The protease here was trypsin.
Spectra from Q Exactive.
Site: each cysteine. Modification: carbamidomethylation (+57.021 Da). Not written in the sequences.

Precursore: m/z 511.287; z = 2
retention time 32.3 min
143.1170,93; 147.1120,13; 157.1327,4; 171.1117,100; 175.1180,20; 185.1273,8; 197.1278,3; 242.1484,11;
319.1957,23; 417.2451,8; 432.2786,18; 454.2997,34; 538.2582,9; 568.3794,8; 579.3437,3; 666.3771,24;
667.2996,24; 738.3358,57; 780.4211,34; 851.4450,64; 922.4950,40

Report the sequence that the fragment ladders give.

The precursor at m/z 511.287, charge 2+, has a neutral mass of 1020.559 Da.

Reading from the C-terminal end, the y series starts at water plus a proton (19.018):
y1 147.1120: +128.0942 = K
y3 319.1957: +172.0837 = a gap, perhaps A + T
y4 432.2786: +113.0829 = L/I
y5 579.3437: +147.0651 = F
y6 666.3771: +87.0334 = S
y7 780.4211: +114.0440 = N
y9 922.4950: +142.0739 = tentatively A + A
Last y -> MH+ (whole peptide): 99.07 = V

Beginning at a proton (1.007), read the b ions from the N-terminus:
b2 171.1117: +170.1044 = a gap, perhaps A + V, or G + L/I
b3 242.1484: +71.0367 = A

b 171.1117 plus y 922.4950 differs from the neutral mass plus two protons by 71.03 = A

Reading, N- to C-terminus: VAANSFL{172.0837}K (unresolved stretches are given as masses). Any L could be I.

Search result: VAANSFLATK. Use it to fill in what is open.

172.0837 = AT (calculated 172.085)
Whole peptide: calculated 1020.560 Da, measured 1020.559.

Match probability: 0.99
Ions assigned:
171.1117: b2
143.1170: a2
922.4950: y9
780.4211: y7
666.3771: y6
319.1957: y3
432.2786: y4
147.1120: y1
242.1484: b3
185.1273: internal LA
157.1327: internal LA-CO
579.3437: y5